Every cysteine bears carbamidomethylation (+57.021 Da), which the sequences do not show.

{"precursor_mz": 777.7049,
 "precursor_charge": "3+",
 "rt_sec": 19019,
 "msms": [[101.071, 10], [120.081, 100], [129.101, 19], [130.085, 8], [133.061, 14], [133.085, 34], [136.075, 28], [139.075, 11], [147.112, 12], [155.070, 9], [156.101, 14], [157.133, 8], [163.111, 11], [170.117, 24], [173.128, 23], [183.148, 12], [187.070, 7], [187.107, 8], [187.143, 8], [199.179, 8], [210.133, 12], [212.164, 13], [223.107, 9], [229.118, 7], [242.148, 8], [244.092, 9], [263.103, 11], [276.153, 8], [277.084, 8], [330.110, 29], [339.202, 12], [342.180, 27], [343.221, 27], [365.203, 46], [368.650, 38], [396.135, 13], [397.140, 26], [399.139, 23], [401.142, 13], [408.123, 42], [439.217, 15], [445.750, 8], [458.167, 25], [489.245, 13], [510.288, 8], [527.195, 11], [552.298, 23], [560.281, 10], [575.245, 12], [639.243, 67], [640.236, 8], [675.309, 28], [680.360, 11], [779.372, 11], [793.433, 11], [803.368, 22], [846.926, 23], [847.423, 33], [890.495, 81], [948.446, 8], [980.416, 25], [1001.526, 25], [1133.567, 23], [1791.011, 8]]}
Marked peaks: 101.071 (imm(Q)); 120.081 (imm(F)); 129.101 (y1-H2O+); 130.085 (y1-NH3+); 136.075 (imm(Y)); 147.112 (y1+); 187.070 (int. AD); 242.148 (int. IQ); 244.092 (int. DQ); 276.153 (y2+); 277.084 (b2+); 330.110 (b3-H2O+); 339.202 (int. QPI); 342.180 (int. PPF); 401.142 (b4-H2O+); 439.217 (y3+); 445.750 (y7++); 458.167 (b5-H2O+); 489.245 (int. PPFF); 552.298 (y4+); 560.281 (int. PPFFA); 575.245 (b6-CH4SO+); 639.243 (b6+); 675.309 (int. PPFFAD); 680.360 (y5+); 793.433 (y6+); 846.926 (y14++); 847.423 (y14++ iso1); 890.495 (y7+); 948.446 (y16-NH3++); 980.416 (b9+); 1001.526 (y8-NH3+); 1133.567 (y9+)
Candidate: EM(ox)AAGYPPFFADQPIQIYEK
Est. probability: 99%
Modifications: oxidation on M2
Matched intensity: 59%
Backbone bonds with an ion: 11 of 19
Observed mass: 2330.093 Da

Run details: The sample comes from Homo sapiens. Experimental condition: extract: multidrug inhibitor bead kinase enrichment; method: 2 m monolithic silica-C18 column, Q Exactive. Fragmentation was done with HCD.